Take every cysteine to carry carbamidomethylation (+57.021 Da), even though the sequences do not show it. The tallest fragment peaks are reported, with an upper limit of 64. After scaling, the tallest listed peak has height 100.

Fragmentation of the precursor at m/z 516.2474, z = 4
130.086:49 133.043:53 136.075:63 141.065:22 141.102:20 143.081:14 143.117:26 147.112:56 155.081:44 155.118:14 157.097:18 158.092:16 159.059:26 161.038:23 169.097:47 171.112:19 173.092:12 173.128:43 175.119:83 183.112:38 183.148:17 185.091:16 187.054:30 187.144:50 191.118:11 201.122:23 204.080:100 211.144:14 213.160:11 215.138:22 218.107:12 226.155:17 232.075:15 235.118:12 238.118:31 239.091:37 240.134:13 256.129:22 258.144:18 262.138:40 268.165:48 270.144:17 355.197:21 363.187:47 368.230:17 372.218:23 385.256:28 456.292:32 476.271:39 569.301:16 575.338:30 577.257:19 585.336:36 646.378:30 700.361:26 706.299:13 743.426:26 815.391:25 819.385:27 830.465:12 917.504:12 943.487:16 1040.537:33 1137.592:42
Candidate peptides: {"CAPGLQCHPPKDDEAPLR with an M+1 precursor": 0.90}
Modified residues: only the fixed ones | Theoretical neutral mass: 2059.9568 Da | Precursor neutral mass: 2060.960 Da (M+1 peak) | Residues the ladder does not order: C1-A2, P3-H8, P16-L17
What each peak is: 133.043 [a1+], 158.092 [y1-NH3+], 175.119 [y1+], 204.080 [a2+], 232.075 [b2+], 268.165 [int PGL], 368.230 [y3-NH3+], 385.256 [y3+], 456.292 [y4+], 569.301 [y10++], 585.336 [y5+], 700.361 [y6+], 815.391 [y7+], 943.487 [y8+], 1040.537 [y9+], 1137.592 [y10+]

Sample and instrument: Source organism: Homo sapiens. Recorded for this sample: material: aqueous humor; method: label-free shotgun LC-MS/MS, Q Exactive. MS2 fragmentation method: HCD.